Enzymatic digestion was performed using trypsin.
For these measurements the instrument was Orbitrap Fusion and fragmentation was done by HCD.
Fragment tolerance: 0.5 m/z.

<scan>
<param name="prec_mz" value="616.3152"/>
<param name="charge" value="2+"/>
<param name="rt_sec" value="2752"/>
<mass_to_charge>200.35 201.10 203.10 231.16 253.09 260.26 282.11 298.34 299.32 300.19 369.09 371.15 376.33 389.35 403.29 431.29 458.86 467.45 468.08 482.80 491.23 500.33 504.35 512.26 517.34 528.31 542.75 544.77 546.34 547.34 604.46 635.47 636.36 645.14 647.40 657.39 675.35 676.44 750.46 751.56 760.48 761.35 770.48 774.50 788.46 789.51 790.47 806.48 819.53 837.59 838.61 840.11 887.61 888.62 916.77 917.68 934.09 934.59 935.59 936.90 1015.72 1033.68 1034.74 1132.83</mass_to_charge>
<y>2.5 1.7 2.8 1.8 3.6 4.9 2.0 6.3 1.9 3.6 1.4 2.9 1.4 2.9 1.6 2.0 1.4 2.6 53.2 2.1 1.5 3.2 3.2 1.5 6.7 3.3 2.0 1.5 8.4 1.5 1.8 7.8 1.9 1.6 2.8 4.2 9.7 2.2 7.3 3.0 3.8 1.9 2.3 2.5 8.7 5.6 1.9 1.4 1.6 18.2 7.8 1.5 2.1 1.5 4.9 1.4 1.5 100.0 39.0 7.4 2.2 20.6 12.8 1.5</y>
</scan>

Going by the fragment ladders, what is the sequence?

Given a precursor m/z of 616.3152 and a charge of 2+, the neutral mass equals 1230.616 Da.

y ions read from the C-terminal end; the starting point is water plus a proton (19.018):
y2 260.26: +241.24 = a gap that may be K/Q + L/I (this step gives no order)
y3 389.35: +129.09 = E
y4 504.35: +115.00 = D
y5 635.47: +131.12 = M
y6 750.46: +114.99 = D
y7 837.59: +87.13 = S
y8 934.59: +97.00 = P
y9 1033.68: +99.09 = V
The gap from the last y ion to the whole peptide (MH+) is 197.94, which corresponds to a gap that may be P + T, or V + V (this step gives no order)

Sequence with mass gaps: [197.94]VPSDMDE[241.24].

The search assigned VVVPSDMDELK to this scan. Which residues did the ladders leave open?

VV accounts for the 197.94 gap (calc. 198.137).
LK accounts for the 241.24 gap (calc. 241.179).
Total: 1230.617 Da calculated, 1230.616 Da from the precursor.

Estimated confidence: almost certain
Labelled peaks: 934.59 y8, 468.08 y8++, 935.59 y8 isotope, 1033.68 y9, 837.59 y7, 1034.74 y9 isotope, 635.47 y5, 838.61 y7 isotope, 750.46 y6, 517.34 y9++, 298.34 b3, 260.26 y2, 504.35 y4, 751.56 y6 isotope, 389.35 y3, 1015.72 y9-H2O, 636.36 y5 isotope